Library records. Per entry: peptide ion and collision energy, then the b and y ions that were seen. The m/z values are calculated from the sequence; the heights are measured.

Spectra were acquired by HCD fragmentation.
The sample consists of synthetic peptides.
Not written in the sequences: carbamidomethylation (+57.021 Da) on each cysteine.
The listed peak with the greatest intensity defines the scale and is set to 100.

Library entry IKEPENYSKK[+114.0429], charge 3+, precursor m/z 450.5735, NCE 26
238.645 (1) <y3^2+>,
242.186 (27) <b2>,
261.156 (12) <y1>,
299.166 (11) <b5^2+>,
320.177 (5) <y4^2+>,
356.187 (10) <b6^2+>,
371.229 (25) <b3>,
377.198 (4) <y5^2+>,
389.251 (7) <y2>,
437.719 (6) <b7^2+>,
441.719 (1) <y6^2+>,
468.282 (1) <b4>,
476.283 (48) <y3>,
481.235 (2) <b8^2+>,
490.246 (33) <y7^2+>,
554.767 (9) <y8^2+>,
597.324 (13) <b5>,
618.815 (100) <y9^2+>,
639.346 (27) <y4>,
711.367 (13) <b6>,
753.389 (12) <y5>,
874.430 (1) <b7>,
882.432 (2) <y6>,
979.484 (6) <y7>,
1089.557 (1) <b9>

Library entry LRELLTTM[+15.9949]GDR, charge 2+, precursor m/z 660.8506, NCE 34
175.119 (100) <y1>,
270.192 (19) <b2>,
290.146 (3) <y2>,
347.167 (8) <y3>,
399.235 (12) <b3>,
405.195 (4) <y7^2+>,
494.203 (3) <y4>,
512.319 (8) <b4>,
595.250 (4) <y5>,
604.309 (3) <y10^2+>,
625.403 (18) <b5>,
696.298 (10) <y6>,
726.451 (10) <b6>,
809.382 (7) <y7>,
827.499 (9) <b7>,
922.466 (8) <y8>,
1051.509 (12) <y9>,
1146.582 (13) <b10>

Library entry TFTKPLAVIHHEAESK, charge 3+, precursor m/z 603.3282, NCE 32
147.113 (33) <y1>,
234.145 (36) <y2>,
249.123 (28) <b2>,
350.171 (8) <b3>,
350.667 (5) <y6^2+>,
363.187 (5) <y3>,
419.196 (13) <y7^2+>,
434.225 (10) <y4>,
475.738 (5) <y8^2+>,
560.791 (8) <y10^2+>,
563.267 (13) <y5>,
617.333 (13) <y11^2+>,
665.859 (100) <y12^2+>,
687.880 (5) <b12^2+>,
700.326 (36) <y6>,
729.907 (13) <y13^2+>,
759.440 (8) <b7>,
780.431 (21) <y14^2+>,
787.920 (10) <b14^2+>,
837.385 (23) <y7>,
858.508 (8) <b8>,
950.469 (13) <y8>,
971.592 (8) <b9>,
1049.537 (5) <y9>,
1108.651 (3) <b10>,
1120.575 (10) <y10>,
1233.659 (3) <y11>,
1330.711 (10) <y12>

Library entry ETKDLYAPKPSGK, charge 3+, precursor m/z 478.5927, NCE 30
147.113 (8) <y1>,
194.613 (2) <y4^2+>,
204.134 (8) <y2>,
231.098 (4) <b2>,
291.166 (7) <y3>,
307.187 (62) <y6^2+>,
342.706 (17) <y7^2+>,
375.687 (1) <b6^2+>,
388.219 (99) <y4>,
424.237 (8) <y8^2+>,
474.219 (4) <b4>,
480.779 (9) <y9^2+>,
516.314 (13) <y5>,
538.293 (26) <y10^2+>,
587.304 (6) <b5>,
602.340 (21) <y11^2+>,
613.367 (100) <y6>,
644.333 (12) <b12^2+>,
652.864 (5) <y12^2+>,
684.404 (23) <y7>,
750.367 (7) <b6>,
821.404 (5) <b7>,
847.467 (6) <y8>,
960.551 (4) <y9>,
1075.578 (3) <y10>

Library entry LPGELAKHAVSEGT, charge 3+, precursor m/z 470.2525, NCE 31
120.066 (100) <y1>,
177.087 (30) <y2>,
211.144 (16) <b2>,
268.166 (3) <b3>,
306.130 (3) <y3>,
393.162 (5) <y4>,
397.208 (28) <b4>,
450.233 (4) <y9^2+>,
459.264 (9) <b9^2+>,
508.798 (8) <b10^2+>,
510.292 (3) <b5>,
552.314 (8) <b11^2+>,
571.296 (5) <y11^2+>,
581.329 (5) <b6>,
599.807 (12) <y12^2+>,
616.835 (12) <b12^2+>,
645.346 (14) <b13^2+>,
648.333 (51) <y13^2+>,
700.326 (4) <y7>,
899.458 (4) <y9>,
1016.589 (4) <b10>,
1198.606 (1) <y12>

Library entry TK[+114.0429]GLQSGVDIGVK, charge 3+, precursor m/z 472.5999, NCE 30
147.113 (29) <y1>,
246.181 (6) <y2>,
257.653 (6) <b4^2+>,
266.160 (18) <y5^2+>,
303.203 (33) <y3>,
315.695 (4) <y6^2+>,
321.682 (6) <b5^2+>,
344.193 (18) <b2>,
365.198 (2) <b6^2+>,
387.721 (2) <y8^2+>,
401.214 (11) <b3>,
416.287 (43) <y4>,
443.243 (5) <b8^2+>,
514.298 (42) <b4>,
531.314 (100) <y5>,
630.382 (31) <y6>,
642.357 (18) <b5>,
687.404 (54) <y7>,
729.389 (10) <b6>,
774.436 (80) <y8>,
786.410 (12) <b7>,
885.479 (13) <b8>